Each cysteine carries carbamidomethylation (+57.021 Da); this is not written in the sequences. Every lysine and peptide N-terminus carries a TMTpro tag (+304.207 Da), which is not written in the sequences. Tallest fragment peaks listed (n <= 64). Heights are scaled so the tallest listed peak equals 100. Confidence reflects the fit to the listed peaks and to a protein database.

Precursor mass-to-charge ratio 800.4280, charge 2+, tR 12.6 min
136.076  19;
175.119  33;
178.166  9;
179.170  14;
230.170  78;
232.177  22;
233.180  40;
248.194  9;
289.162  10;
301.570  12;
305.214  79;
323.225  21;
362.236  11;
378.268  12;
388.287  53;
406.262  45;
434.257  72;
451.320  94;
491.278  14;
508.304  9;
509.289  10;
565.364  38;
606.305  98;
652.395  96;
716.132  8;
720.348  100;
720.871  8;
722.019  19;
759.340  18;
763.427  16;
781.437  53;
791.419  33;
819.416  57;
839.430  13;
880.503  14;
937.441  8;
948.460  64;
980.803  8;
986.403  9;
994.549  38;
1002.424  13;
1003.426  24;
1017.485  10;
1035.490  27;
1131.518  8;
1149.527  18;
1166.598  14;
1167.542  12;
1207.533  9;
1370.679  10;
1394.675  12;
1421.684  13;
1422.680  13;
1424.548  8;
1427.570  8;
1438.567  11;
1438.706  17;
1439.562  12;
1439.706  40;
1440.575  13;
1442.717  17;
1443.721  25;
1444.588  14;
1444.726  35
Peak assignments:
451.320	y1 +K
565.364	y2 +N
652.395	y3 +S
781.437	y4 +E
880.503	y5 +V
994.549	y6 +N
1166.598	y8 +GD
434.257	b1 +E
491.278	b2 +G
606.305	b3 +D
720.348	b4 +N
819.416	b5 +V
948.460	b6 +E
1035.490	b7 +S
1149.527	b8 +N
763.427	y4-H2O
1017.485	b7-H2O
1131.518	b8-H2O
406.262	a1
791.419	p-H2O++
305.214	cleaved tag
Proposed peptides:
1. EGDNVESNK: 99%
Modifications: only the fixed ones
Theoretical neutral mass: 1598.8397 Da
Intensity explained: 57%
Bond coverage: 8 of 8
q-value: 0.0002
Species: Rattus norvegicus
Measured neutral mass: 1598.841 Da

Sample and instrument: The sample under study is from Rattus norvegicus. Conditions of this sample: material: whole brain. The sample was digested using trypsin. Spectra were acquired by HCD fragmentation; the instrument was Orbitrap Fusion.